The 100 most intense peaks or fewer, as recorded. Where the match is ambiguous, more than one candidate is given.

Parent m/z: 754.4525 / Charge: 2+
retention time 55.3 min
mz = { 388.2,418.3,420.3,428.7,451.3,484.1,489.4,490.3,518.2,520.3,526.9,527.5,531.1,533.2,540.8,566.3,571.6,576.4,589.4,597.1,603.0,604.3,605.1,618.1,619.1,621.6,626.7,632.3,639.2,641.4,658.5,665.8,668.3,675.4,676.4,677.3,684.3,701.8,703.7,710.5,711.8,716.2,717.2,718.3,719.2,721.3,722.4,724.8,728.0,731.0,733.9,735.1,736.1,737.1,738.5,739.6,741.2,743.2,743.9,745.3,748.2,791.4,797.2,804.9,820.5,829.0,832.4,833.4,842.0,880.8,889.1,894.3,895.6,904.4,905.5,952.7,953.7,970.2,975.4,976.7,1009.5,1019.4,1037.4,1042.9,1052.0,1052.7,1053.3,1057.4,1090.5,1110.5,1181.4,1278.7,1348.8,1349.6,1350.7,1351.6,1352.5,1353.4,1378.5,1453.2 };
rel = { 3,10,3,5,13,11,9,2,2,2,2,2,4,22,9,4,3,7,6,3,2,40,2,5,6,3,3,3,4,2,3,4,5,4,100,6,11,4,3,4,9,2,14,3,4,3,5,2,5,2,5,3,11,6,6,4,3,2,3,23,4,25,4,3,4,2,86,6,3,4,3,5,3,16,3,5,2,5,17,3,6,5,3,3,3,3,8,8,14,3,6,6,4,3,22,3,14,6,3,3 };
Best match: [+304.2071]-LADIN[+0.9840]GPAK[+304.2071]
How sure: almost certain, 99%
Modifications: a TMTpro tag on the N-terminus, deamidation on N5 and a TMTpro tag on K9
Elemental formula: C55[13C]14H116N12[15N]4O20
Precursor mass error: +0.1 ppm
Matched intensity: 49%
Precursor neutral mass: 1506.890 Da
Residues the ladder does not order: G6-A8
Assigned peaks: 418.3 = b1, 451.3 = y1, 489.4 = b2, 490.3 = b2 isotope, 604.3 = b3, 605.1 = b3 isotope, 676.4 = y4, 677.3 = y4 isotope, 717.2 = b4, 718.3 = b4 isotope, 745.3 = precursor-H2O++, 791.4 = y5, 832.4 = b5, 833.4 = b5 isotope, 904.4 = y6, 905.5 = y6 isotope, 1019.4 = y7, 1057.4 = b8, 1090.5 = y8

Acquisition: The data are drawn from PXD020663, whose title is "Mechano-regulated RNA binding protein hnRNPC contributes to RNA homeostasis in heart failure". Origin (species): Homo sapiens. The peptides result from digestion with trypsin. The peptide ions were fragmented by CID; the mass spectrometer was Orbitrap Fusion Lumos. Fragment masses are of low resolution, good to about 0.5 m/z.